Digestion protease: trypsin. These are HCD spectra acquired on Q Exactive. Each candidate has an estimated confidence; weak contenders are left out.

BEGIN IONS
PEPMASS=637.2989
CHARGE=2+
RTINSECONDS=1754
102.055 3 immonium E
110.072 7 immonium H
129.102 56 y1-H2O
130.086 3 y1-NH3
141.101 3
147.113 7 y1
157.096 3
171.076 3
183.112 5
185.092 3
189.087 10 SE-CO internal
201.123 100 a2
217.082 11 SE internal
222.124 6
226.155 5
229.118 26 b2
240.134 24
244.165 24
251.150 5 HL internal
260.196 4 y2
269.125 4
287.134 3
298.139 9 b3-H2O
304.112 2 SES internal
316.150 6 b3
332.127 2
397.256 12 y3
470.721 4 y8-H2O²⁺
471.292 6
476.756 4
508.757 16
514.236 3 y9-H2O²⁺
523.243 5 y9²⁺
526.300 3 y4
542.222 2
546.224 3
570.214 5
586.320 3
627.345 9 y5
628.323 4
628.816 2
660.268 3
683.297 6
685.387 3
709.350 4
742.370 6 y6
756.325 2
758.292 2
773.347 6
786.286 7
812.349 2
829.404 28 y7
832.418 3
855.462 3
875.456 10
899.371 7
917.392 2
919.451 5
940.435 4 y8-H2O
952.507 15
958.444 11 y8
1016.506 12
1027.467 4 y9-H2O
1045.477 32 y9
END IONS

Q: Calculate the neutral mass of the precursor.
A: The value is 1272.583 Da, the product of (m/z − 1.00728) and 2.

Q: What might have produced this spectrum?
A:
  DLSESDTEHLK (0.99)

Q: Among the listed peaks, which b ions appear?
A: b2 and b3.

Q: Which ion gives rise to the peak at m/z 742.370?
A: The signal at m/z 742.370 is annotated y6: the last 6 residues (DTEHLK), charge 1+.